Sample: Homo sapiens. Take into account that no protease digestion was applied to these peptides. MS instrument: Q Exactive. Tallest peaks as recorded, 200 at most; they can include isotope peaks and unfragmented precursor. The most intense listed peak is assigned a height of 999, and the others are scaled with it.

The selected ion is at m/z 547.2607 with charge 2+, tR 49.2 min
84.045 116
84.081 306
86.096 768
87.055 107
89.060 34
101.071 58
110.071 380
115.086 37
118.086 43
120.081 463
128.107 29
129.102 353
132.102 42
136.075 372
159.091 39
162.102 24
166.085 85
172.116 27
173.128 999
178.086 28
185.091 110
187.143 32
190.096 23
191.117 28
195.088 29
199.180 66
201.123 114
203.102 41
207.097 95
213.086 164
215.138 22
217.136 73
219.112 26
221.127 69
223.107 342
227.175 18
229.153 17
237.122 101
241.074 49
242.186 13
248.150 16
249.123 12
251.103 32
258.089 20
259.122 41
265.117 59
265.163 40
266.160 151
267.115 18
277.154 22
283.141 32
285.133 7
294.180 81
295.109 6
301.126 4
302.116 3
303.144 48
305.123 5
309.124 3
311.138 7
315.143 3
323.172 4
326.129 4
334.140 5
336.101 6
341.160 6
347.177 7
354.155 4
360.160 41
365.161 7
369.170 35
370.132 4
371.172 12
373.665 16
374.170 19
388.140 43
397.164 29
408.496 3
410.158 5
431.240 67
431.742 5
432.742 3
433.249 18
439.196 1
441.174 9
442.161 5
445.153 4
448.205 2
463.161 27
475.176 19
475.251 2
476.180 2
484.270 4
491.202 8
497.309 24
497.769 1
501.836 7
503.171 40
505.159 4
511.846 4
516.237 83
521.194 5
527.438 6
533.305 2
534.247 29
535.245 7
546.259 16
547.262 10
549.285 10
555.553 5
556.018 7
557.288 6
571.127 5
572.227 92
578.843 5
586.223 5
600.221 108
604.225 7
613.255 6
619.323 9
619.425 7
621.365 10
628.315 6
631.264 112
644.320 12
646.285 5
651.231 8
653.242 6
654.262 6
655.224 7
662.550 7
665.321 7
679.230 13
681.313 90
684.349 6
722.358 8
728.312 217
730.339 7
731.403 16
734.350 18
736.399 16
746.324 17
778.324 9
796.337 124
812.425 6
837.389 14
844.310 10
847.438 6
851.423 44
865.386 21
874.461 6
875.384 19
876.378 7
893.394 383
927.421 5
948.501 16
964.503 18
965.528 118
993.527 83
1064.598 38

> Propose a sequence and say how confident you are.
1. SLPDFCHKF (secure)

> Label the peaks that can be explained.
a2 at 173.128, imm L/I at 86.096, imm F at 120.081, y7 at 893.394, imm H at 110.071, imm K-NH3 at 84.081, int PDFCHK at 728.312, int PD at 213.086, int HK at 266.160, y6 at 796.337, b2 at 201.123, int PD-CO at 185.091, int PDFCH at 600.221, y5 at 681.313, y1 at 166.085, y4-H2O at 516.237, y2 at 294.180, y3 at 431.240, int CH at 241.074, int FCH at 388.140, int DFCH at 503.171, int CHK at 369.170, y4 at 534.247, int PDFC at 463.161, y2-NH3 at 277.154, y7-H2O at 875.384, y6-H2O at 778.324, y5²⁺ at 341.160